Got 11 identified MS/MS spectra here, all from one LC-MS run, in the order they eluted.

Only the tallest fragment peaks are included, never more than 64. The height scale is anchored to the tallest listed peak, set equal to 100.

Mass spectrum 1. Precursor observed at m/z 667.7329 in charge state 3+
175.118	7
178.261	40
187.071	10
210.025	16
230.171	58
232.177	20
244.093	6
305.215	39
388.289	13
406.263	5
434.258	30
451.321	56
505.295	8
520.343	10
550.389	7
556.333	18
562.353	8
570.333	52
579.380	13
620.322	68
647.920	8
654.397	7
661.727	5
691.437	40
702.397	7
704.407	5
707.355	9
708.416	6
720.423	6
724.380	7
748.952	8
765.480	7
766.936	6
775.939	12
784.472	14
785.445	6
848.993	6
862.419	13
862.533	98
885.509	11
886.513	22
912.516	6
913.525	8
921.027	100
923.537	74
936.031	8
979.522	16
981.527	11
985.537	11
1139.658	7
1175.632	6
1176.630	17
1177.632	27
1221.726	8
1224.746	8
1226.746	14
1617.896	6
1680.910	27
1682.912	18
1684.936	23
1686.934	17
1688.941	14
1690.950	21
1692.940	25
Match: (tmtpro)-EADSK(tmtpro)PVSQK(tmtpro)
Assignment confidence: 99%
Share of listed intensity explained: 39%; Protein match: BAG family molecular chaperone regulator 3 (Bag3, Q9JLV1)
Identified fragments: {"y1": 451.321, "y2": 579.380, "y4": 765.480, "y5": 862.533, "y6²⁺": 647.920, "y7²⁺": 691.437, "y8²⁺": 748.952, "y9²⁺": 784.472, "b1": 434.258, "b2": 505.295, "b3": 620.322, "b4": 707.355, "b5": 1139.658, "b5²⁺": 570.333, "b9²⁺": 775.939, "y2-NH3": 562.353, "b9-H2O²⁺": 766.936, "a1": 406.263, "parent-H2O³⁺": 661.727, "tag ion": 305.215}

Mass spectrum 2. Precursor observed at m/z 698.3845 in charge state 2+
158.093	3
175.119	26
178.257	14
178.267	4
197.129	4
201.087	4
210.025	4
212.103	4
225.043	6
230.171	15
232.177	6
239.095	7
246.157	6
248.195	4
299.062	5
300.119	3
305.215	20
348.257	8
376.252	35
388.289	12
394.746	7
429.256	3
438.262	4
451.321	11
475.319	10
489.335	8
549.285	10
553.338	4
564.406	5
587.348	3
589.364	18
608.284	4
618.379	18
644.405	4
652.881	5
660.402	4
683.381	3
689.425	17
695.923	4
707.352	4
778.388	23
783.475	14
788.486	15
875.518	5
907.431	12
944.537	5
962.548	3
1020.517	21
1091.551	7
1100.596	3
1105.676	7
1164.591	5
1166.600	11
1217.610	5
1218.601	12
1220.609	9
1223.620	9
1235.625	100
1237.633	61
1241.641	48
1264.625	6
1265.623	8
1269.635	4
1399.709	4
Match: (tmtpro)-ALEAVSSC(cam)VR
Assignment confidence: 99%
Share of listed intensity explained: 29%; Protein match: Methionine--tRNA ligase, mitochondrial (Mars2, Q499X9)
Identified fragments: {"y1": 175.119, "y5": 608.284, "y6": 707.352, "y7": 778.388, "y8": 907.431, "y9": 1020.517, "b1": 376.252, "b2": 489.335, "b3": 618.379, "b5": 788.486, "b6": 875.518, "b7": 962.548, "y1-NH3": 158.093, "b7-H2O": 944.537, "a1": 348.257, "tag ion": 305.215}

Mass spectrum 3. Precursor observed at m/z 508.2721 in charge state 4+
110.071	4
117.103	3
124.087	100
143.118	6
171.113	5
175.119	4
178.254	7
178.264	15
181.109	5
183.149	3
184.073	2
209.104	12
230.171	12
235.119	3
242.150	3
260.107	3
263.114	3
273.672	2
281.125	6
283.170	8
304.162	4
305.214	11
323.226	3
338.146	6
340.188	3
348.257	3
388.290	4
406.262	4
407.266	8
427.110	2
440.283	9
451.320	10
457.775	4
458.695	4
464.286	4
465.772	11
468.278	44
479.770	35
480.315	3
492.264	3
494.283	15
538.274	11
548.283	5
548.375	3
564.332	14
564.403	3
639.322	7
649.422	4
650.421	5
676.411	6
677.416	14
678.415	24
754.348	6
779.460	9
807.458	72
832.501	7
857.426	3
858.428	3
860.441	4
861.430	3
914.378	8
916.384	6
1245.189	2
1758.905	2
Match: (tmtpro)-TTGLVGLAVC(cam)DTPHER
Assignment confidence: 90%
Share of listed intensity explained: 15%; Protein match: NADH dehydrogenase [ubiquinone] 1 alpha subcomplex subunit 5 (Ndufa5, Q9CPP6)
Identified fragments: {"y1": 175.119, "y2": 304.162, "y4": 538.274, "y5": 639.322, "y6": 754.348, "y7": 914.378, "b1": 406.262, "b3": 564.332, "b4": 677.416, "a4": 649.422, "imm(H)": 110.071, "tag ion": 305.214}

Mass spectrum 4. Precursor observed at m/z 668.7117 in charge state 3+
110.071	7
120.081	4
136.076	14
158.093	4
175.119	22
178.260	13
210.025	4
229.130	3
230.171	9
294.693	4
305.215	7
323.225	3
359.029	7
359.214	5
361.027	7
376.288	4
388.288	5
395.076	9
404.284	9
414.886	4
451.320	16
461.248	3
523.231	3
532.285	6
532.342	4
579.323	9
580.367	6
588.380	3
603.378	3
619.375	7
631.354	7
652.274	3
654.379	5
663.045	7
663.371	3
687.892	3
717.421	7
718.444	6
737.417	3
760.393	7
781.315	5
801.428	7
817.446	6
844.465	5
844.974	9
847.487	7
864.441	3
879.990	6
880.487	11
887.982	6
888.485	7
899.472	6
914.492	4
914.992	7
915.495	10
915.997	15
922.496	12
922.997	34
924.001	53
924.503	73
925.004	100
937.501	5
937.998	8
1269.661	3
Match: (tmtpro)-VQSVEQIREVASGAAR
Assignment confidence: 99%
Share of listed intensity explained: 22%
Identified fragments: {"y1": 175.119, "y5": 461.248, "y6": 532.285, "y7": 631.354, "y8": 760.393, "y11²⁺": 579.323, "b1": 404.284, "b2": 532.342, "b3": 619.375, "b4": 718.444, "b5": 847.487, "b13²⁺": 844.465, "b14²⁺": 879.990, "y1-NH3": 158.093, "y2-NH3": 229.130, "y9-NH3": 899.472, "y12-NH3": 1269.661, "a1": 376.288, "tag ion": 305.215, "b13²⁺ iso1": 844.974, "b14²⁺ iso1": 880.487}

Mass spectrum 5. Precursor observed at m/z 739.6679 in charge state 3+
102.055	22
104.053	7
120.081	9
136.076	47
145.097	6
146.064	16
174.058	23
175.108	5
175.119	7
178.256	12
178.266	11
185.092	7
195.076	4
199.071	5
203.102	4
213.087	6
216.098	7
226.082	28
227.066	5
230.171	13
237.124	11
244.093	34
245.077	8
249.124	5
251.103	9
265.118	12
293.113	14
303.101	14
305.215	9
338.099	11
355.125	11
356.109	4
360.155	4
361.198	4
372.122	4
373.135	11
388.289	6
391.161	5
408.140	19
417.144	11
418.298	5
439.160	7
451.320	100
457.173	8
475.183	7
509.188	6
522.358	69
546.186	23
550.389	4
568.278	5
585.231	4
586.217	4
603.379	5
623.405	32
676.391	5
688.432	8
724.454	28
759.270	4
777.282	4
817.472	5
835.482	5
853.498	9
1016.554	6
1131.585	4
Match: (ac)-MENEFTYEDYETTAK(tmtpro)
Assignment confidence: 99%
Share of listed intensity explained: 78%
Identified fragments: {"y1": 451.320, "y2": 522.358, "y3": 623.405, "y4": 724.454, "y5": 853.498, "y6": 1016.554, "y7": 1131.585, "b1": 174.058, "b2": 303.101, "b3": 417.144, "b4": 546.186, "y5-H2O": 835.482, "b6-NH3": 777.282, "a1": 146.064, "TT-CO internal": 175.108, "TT-H2O internal": 185.092, "TT internal": 203.102, "EN-CO internal": 216.098, "EN-H2O internal": 226.082, "ED-H2O internal": 227.066, "TY-CO internal": 237.124, "EN internal": 244.093, "ED internal": 245.077, "FT internal": 249.124, "TY internal": 265.118, "YE internal": 293.113, "ENE-H2O internal": 355.125, "ENE internal": 373.135, "NEF internal": 391.161, "YED internal": 408.140, "TYED internal": 509.188, "imm(E)": 102.055, "imm(M)": 104.053, "imm(F)": 120.081, "imm(Y)": 136.076, "tag ion": 305.215}

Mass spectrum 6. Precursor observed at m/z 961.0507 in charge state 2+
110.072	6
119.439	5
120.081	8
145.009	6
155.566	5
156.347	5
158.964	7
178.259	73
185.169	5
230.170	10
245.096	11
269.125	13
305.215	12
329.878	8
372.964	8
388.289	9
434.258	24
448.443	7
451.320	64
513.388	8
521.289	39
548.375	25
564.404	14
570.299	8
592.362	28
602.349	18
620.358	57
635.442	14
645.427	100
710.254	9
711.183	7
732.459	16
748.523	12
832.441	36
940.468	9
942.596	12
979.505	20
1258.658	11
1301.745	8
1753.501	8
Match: (tmtpro)-ESVPDFPLSPPK(tmtpro)
Assignment confidence: 99%
Share of listed intensity explained: 64%; Protein match: Stathmin (Stmn1, P54227)
Identified fragments: {"y1": 451.320, "y2": 548.375, "y3": 645.427, "y4": 732.459, "y6": 942.596, "y9": 1301.745, "b1": 434.258, "b2": 521.289, "b3": 620.358, "b5": 832.441, "b6": 979.505, "b3-H2O": 602.349, "b9-H2O": 1258.658, "a3": 592.362, "imm(F)": 120.081, "tag ion": 305.215}

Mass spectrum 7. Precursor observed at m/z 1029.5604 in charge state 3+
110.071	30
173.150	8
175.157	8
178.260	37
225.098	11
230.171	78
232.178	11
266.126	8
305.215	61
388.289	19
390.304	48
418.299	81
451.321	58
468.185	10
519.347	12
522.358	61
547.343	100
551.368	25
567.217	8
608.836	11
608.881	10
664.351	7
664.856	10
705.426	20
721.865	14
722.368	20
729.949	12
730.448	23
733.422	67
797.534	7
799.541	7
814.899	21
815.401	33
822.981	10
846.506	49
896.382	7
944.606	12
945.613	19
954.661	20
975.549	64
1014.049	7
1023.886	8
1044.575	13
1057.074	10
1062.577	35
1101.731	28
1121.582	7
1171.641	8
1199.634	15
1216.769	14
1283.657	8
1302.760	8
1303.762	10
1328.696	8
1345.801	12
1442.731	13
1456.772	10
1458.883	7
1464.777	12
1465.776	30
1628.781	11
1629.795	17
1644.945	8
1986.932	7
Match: (tmtpro)-IEWLESHQDADIEDFK(tmtpro)AK(tmtpro)
Assignment confidence: 99%
Share of listed intensity explained: 73%; Protein match: Endoplasmic reticulum chaperone BiP (Hspa5, P20029)
Identified fragments: {"y1": 451.321, "y2": 522.358, "y3": 954.661, "y4": 1101.731, "y4²⁺": 551.368, "y5²⁺": 608.881, "y6": 1345.801, "y7": 1458.883, "y7²⁺": 729.949, "y9": 1644.945, "y9²⁺": 822.981, "b1": 418.299, "b2": 547.343, "b3": 733.422, "b4": 846.506, "b5": 975.549, "b6": 1062.577, "b7": 1199.634, "b8²⁺": 664.351, "b9": 1442.731, "b9²⁺": 721.865, "b11": 1628.781, "b11²⁺": 814.899, "b6-H2O": 1044.575, "a1": 390.304, "a2": 519.347, "a3": 705.426, "a7": 1171.641, "parent-NH3³⁺": 1023.886, "SH internal": 225.098, "HQ internal": 266.126, "SHQD internal": 468.185, "imm(H)": 110.071, "tag ion": 305.215, "b8²⁺ iso1": 664.856, "b9²⁺ iso1": 722.368, "b11²⁺ iso1": 815.401, "b11 iso1": 1629.795}

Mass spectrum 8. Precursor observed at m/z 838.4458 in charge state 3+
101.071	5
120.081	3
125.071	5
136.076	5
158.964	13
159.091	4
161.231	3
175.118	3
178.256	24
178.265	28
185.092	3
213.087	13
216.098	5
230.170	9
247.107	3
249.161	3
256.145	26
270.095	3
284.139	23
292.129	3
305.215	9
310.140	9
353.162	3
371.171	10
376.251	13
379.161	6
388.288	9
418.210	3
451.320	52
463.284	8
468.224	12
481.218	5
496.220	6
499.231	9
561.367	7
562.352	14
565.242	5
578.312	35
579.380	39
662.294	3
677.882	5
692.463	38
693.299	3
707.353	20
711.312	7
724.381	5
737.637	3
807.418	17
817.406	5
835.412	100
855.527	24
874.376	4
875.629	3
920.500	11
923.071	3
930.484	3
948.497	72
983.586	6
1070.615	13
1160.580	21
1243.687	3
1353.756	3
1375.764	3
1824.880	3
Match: (tmtpro)-ASDEQIPDPWSQYLQK(tmtpro)
Assignment confidence: 99%
Share of listed intensity explained: 80%; Protein match: Trafficking protein particle complex 8 (Trappc8, A0A286YCX6)
Identified fragments: {"y1": 451.320, "y2": 579.380, "y3": 692.463, "y4": 855.527, "y5": 983.586, "y6": 1070.615, "y8": 1353.756, "b1": 376.251, "b2": 463.284, "b3": 578.312, "b4": 707.353, "b5": 835.412, "b6": 948.497, "b8": 1160.580, "y2-H2O": 561.367, "y2-NH3": 562.352, "b5-H2O": 817.406, "b6-H2O": 930.484, "a5": 807.418, "a6": 920.500, "PD-CO internal": 185.092, "PD internal": 213.087, "SQ internal": 216.098, "PW-CO internal": 256.145, "PW internal": 284.139, "QY internal": 292.129, "PDP internal": 310.140, "PWS-H2O internal": 353.162, "PWS internal": 371.171, "SQY internal": 379.161, "PDPW internal": 496.220, "PWSQ internal": 499.231, "WSQY internal": 565.242, "PWSQY internal": 662.294, "PDPWSQ internal": 711.312, "imm(Q)": 101.071, "imm(Y)": 136.076, "imm(W)": 159.091, "tag ion": 305.215}

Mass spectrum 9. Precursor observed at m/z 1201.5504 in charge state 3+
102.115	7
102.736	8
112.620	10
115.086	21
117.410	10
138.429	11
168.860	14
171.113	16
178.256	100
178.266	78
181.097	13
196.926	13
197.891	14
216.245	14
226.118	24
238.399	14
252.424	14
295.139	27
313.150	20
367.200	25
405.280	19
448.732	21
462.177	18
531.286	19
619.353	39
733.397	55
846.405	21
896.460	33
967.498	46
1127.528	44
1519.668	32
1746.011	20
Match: (tmtpro)-QWNYAC(cam)M(ox)PTPQSLGEPTEC(cam)WWEEINR
Assignment confidence: 90%
Share of listed intensity explained: 43%; Protein match: Dermatopontin (Dpt, Q9QZZ6)
Identified fragments: {"y4": 531.286, "y6": 846.405, "y11": 1519.668, "b2": 619.353, "b3": 733.397, "b4": 896.460, "b5": 967.498, "b6": 1127.528, "a1": 405.280, "PQS-H2O internal": 295.139, "PQS internal": 313.150}

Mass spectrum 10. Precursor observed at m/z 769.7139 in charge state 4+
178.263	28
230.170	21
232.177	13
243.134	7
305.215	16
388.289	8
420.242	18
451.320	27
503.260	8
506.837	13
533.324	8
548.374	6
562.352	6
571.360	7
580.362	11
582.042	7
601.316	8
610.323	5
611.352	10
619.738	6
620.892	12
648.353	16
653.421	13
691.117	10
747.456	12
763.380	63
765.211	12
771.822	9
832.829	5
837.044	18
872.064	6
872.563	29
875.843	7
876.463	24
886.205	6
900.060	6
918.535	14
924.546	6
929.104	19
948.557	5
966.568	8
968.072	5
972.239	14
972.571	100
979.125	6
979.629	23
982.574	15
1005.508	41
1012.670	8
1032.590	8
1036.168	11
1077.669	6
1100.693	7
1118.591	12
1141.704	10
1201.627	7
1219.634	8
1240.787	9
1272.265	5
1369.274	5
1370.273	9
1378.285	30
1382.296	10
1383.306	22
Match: (tmtpro)-DIDDLELTLAK(tmtpro)VEK(tmtpro)EK(tmtpro)
Assignment confidence: 99%
Share of listed intensity explained: 59%
Identified fragments: {"y1": 451.320, "y2": 580.362, "y3": 1012.670, "y3²⁺": 506.837, "y4": 1141.704, "y4²⁺": 571.360, "y5": 1240.787, "y5²⁺": 620.892, "y6²⁺": 837.044, "y7²⁺": 872.563, "y7³⁺": 582.042, "y8²⁺": 929.104, "y8³⁺": 619.738, "y9²⁺": 979.629, "y9³⁺": 653.421, "y10²⁺": 1036.168, "y10³⁺": 691.117, "y11²⁺": 1100.693, "y12³⁺": 771.822, "y14²⁺": 1272.265, "y15³⁺": 886.205, "b1": 420.242, "b2": 533.324, "b3": 648.353, "b4": 763.380, "b5": 876.463, "b6": 1005.508, "b7": 1118.591, "b8": 1219.634, "b11²⁺": 918.535, "b12²⁺": 968.072, "b13²⁺": 1032.590, "b14³⁺": 832.829, "b15³⁺": 875.843, "y2-H2O": 562.352, "b8-H2O": 1201.627, "parent-H2O⁴⁺": 765.211, "LE internal": 243.134, "tag ion": 305.215}

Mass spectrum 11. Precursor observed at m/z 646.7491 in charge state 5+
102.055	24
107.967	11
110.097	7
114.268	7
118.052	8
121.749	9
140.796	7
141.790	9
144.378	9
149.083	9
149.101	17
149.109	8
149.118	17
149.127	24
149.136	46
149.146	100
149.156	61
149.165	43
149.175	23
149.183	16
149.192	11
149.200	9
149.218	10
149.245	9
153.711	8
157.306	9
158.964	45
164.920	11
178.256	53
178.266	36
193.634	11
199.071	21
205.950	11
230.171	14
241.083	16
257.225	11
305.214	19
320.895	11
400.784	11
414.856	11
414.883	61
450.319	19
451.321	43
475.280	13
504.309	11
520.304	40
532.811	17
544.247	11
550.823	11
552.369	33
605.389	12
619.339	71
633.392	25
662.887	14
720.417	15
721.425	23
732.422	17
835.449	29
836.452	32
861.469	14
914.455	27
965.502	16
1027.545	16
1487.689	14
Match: (tmtpro)-AQDIEAGDGTTSVVIIAGSLLDSC(cam)TK(tmtpro)
Assignment confidence: 90%
Share of listed intensity explained: 20%; Protein match: T-complex protein 1 subunit delta (Cct4, P80315)
Identified fragments: {"y1": 451.321, "y2": 552.369, "y5": 914.455, "y6": 1027.545, "b2": 504.309, "b3": 619.339, "b4": 732.422, "b5": 861.469, "imm(E)": 102.055, "tag ion": 305.214}

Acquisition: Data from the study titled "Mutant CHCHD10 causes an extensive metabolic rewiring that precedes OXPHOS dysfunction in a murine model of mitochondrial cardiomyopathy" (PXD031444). organism=Mus musculus. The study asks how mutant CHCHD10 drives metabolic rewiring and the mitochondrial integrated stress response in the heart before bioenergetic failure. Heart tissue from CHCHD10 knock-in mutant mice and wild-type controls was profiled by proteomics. Sample details: material: heart. Digestion was done with trypsin. Fragmentation by HCD; spectra measured on Orbitrap Fusion Lumos.